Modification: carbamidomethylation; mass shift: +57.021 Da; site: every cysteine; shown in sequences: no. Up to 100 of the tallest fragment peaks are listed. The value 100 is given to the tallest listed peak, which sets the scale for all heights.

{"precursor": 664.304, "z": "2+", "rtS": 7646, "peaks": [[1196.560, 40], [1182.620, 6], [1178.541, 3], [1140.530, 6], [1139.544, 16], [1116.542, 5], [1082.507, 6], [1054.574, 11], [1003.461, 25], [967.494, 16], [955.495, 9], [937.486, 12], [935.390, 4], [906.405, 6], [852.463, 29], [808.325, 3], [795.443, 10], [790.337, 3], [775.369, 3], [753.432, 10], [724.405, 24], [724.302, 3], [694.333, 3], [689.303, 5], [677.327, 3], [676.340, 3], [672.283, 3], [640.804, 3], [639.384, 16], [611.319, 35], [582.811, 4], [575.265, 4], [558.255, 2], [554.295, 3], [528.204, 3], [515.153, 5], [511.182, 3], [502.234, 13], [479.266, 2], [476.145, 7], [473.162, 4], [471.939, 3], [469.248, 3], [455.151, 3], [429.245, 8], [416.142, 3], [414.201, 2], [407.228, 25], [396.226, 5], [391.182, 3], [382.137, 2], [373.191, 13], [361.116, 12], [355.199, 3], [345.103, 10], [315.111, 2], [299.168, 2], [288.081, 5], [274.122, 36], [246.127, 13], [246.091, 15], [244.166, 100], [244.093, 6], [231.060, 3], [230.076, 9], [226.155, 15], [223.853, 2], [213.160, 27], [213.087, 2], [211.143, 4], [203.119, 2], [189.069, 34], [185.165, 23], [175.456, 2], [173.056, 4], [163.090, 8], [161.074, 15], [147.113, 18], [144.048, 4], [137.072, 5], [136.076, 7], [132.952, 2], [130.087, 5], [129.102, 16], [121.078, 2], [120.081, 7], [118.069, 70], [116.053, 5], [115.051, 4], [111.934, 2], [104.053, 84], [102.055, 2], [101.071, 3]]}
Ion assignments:
- 104.053: immonium M
- 115.051: internal-GG
- 120.081: immonium F
- 129.102: y1-H2O
- 130.087: y1-NH3
- 136.076: immonium Y
- 147.113: y1
- 161.074: a2
- 173.056: internal-GD
- 189.069: b2
- 226.155: y2-H2O
- 230.076: internal-GGD
- 231.060: internal-DD
- 244.093: internal-DGA
- 244.166: y2
- 246.091: b3
- 288.081: internal-GDD
- 345.103: internal-GGDD
- 361.116: b4
- 407.228: y3
- 476.145: b5
- 515.153: b6-H2O
- 554.295: y4
- 611.319: y5
- 724.405: y6
- 795.443: y7
- 852.463: y8
- 967.494: y9
- 1082.507: y10
- 1139.544: y11
- 1178.541: y12-H2O
- 1196.560: y12
Interpretation: MGGDDGALGFYPK
Reliability: high
Modified residues: none
Formula: C59H86N14O19S
Calculated monoisotopic mass: 1326.5914 Da
Share of listed intensity explained: 57%
Cleavages seen: 12 of 12
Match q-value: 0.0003
Protein: Plastocyanin, chloroplastic (PETE, Q9SXW9)
Order not fixed by the main ion series: none

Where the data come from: Species: Physcomitrium patens. Conditions of this sample: material: protonema; treatment: high light; time: 1 h; mixed genotypes: wild type background (plastid roGFP2 sensor line) and gr1 knockout. The enzyme used for digestion was trypsin. The measurements used Q Exactive as the mass spectrometer and HCD for fragmentation.